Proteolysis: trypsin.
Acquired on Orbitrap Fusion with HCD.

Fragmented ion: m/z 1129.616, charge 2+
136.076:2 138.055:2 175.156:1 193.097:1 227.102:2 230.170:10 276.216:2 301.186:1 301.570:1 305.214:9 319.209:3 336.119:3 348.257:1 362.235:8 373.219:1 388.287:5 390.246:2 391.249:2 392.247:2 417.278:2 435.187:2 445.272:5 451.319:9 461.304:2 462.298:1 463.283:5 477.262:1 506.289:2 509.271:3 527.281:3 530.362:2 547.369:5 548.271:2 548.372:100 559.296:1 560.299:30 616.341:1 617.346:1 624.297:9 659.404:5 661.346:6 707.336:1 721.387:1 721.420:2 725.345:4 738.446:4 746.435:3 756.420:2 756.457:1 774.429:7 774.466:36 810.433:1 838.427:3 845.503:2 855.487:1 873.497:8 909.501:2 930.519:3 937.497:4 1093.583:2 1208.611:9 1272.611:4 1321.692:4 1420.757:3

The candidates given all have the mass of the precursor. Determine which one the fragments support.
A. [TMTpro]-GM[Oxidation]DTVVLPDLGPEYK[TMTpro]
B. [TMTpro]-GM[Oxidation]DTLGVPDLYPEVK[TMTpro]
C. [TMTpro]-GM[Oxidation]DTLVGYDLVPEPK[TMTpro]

It's C: [TMTpro]-GM[Oxidation]DTLVGYDLVPEPK[TMTpro]. The b and y ions that match come to 5 for A, 6 for B and 10 for C.

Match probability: 99%
Peaks accounted for: 451.319 -> y1 | 548.372 -> y2 | 774.466 -> y4 | 362.235 -> b1 | 509.271 -> b2 | 624.297 -> b3 | 725.345 -> b4 | 838.427 -> b5 | 937.497 -> b6 | 1272.611 -> b9 | 530.362 -> y2-18 | 659.404 -> y3-18 | 756.457 -> y4-18 | 445.272 -> b2-64 | 560.299 -> b3-64 | 661.346 -> b4-64 | 707.336 -> b4-18 | 774.429 -> b5-64 | 873.497 -> b6-64 | 930.519 -> b7-64 | 1093.583 -> b8-64 | 1208.611 -> b9-64 | 1321.692 -> b10-64 | 1420.757 -> b11-64 | 810.433 -> a5 | 909.501 -> a6 | 227.102 -> internal PE | 336.119 -> internal GYD | 435.187 -> internal VGYD | 136.076 -> immonium Y | 305.214 -> intact tag